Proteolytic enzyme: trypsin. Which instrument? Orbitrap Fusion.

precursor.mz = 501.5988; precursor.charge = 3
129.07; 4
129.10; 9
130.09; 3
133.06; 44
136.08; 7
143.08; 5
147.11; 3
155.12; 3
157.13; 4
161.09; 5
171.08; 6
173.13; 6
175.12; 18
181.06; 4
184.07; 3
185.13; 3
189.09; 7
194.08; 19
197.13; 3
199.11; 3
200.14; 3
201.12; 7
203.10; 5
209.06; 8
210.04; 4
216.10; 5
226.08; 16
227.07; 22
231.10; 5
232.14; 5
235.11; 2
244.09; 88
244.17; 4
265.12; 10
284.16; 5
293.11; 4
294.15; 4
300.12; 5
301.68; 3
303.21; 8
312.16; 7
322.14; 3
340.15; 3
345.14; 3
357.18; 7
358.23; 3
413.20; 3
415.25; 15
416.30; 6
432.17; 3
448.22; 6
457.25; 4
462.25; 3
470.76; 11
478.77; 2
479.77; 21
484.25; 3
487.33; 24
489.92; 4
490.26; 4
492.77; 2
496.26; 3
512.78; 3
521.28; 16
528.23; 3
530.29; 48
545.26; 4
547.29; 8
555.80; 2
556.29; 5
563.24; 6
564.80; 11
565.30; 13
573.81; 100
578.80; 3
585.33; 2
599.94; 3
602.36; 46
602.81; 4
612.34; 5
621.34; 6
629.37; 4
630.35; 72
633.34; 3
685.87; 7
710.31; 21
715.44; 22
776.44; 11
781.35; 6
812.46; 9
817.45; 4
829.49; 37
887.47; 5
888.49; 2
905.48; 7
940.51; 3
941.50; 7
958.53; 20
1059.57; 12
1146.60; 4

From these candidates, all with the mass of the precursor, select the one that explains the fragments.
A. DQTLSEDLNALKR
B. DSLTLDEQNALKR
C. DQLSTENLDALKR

Candidate C. b and y ions with a match: 13 for A, 5 for B and 21 for C.

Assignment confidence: 99%
Annotated peaks: 175.12: y1; 303.21: y2; 416.30: y3; 487.33: y4; 244.17: y4 2+; 602.36: y5; 301.68: y5 2+; 715.44: y6; 358.23: y6 2+; 829.49: y7; 415.25: y7 2+; 958.53: y8; 479.77: y8 2+; 1059.57: y9; 530.29: y9 2+; 1146.60: y10; 573.81: y10 2+; 630.35: y11 2+; 244.09: b2; 357.18: b3; 545.26: b5; 200.14: y3-NH3 2+; 585.33: y5-NH3; 812.46: y7-NH3; 941.50: y8-NH3; 470.76: y8-H2O 2+; 521.28: y9-H2O 2+; 564.80: y10-H2O 2+; 565.30: y10-NH3 2+; 621.34: y11-H2O 2+; 685.87: y12-NH3 2+; 226.08: b2-H2O; 227.07: b2-NH3; 340.15: b3-NH3; 528.23: b5-NH3; 216.10: a2; 157.13: AL-CO internal; 161.09: ST-CO internal; 171.08: ST-H2O internal; 173.13: LS-CO internal; 185.13: AL internal; 189.09: ST internal; 201.12: LS internal; 203.10: TE-CO internal; 231.10: TE internal; 345.14: TEN internal; 432.17: STEN internal